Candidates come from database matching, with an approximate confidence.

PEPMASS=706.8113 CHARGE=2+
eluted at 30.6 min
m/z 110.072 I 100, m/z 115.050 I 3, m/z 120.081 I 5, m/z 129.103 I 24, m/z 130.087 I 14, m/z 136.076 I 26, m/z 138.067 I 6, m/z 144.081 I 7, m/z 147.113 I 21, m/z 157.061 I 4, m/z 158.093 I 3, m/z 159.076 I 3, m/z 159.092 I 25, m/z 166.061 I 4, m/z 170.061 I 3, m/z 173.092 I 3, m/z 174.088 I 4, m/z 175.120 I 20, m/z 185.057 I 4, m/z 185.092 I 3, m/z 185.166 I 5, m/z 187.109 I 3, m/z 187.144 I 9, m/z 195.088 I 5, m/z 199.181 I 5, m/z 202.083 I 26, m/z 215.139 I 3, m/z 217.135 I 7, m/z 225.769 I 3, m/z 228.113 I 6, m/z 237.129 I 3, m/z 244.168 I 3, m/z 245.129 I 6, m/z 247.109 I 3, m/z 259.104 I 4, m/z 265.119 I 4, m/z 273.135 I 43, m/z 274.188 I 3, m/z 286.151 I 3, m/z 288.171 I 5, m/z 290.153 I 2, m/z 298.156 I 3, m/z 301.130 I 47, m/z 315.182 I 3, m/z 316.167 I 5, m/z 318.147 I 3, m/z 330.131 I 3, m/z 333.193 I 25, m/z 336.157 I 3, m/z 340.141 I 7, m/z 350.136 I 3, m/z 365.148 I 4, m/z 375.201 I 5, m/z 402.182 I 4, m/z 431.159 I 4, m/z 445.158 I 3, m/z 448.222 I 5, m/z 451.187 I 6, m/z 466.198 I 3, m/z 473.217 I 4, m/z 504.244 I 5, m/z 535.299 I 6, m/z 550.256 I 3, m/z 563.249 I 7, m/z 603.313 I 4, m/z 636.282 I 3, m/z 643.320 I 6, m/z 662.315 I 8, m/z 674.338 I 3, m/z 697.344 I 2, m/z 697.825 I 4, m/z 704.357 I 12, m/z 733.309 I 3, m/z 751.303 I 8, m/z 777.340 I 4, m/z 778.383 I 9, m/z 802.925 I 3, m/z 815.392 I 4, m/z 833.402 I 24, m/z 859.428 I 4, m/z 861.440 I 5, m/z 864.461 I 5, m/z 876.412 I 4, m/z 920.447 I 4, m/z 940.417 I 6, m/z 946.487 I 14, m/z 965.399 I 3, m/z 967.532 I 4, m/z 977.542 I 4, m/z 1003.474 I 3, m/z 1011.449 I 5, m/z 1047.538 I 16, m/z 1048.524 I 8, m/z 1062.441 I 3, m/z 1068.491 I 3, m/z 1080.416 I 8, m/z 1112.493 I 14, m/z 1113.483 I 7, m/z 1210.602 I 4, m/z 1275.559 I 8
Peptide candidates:
1. HYTAYDVDDWK, 99%
Precursor mass error: +2.5 ppm
Explained intensity: 55%
Backbone bonds with an ion: 10 of 10
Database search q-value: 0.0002
Neutral mass: 1411.608 Da
Order taken from the database: none
Peak annotations:
110.072 → imm. H
129.103 → y1-H2O
130.087 → y1-NH3
136.076 → imm. Y
147.113 → y1
159.092 → imm. W
173.092 → internal-TA
247.109 → internal-YT-H2O
265.119 → internal-YT
273.135 → a2
301.130 → b2
315.182 → y2-H2O
316.167 → y2-NH3
318.147 → internal-YTA-H2O
330.131 → internal-DVD
333.193 → y2
336.157 → internal-YTA
350.136 → internal-AYD
402.182 → b3
445.158 → internal-DVDD
448.222 → y3
451.187 → internal-TAYD
473.217 → b4
563.249 → y4
636.282 → b5
662.315 → y5
751.303 → b6
777.340 → y6
940.417 → y7
965.399 → b8
1011.449 → y8
1080.416 → b9
1112.493 → y9
1275.559 → y10
Further peaks fit a co-eluting peptide: SNYTIETVEAER (2+, m/z 706.34): y1 175.120, b2 202.083, b3 365.148, y3 375.201, b4 466.198, y4 504.244, y5 603.313, y6 704.357, y7 833.402, y8 946.487, y9 1047.538, y10 1210.602

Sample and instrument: The proteins had been digested by trypsin. Note that fragmentation was by HCD.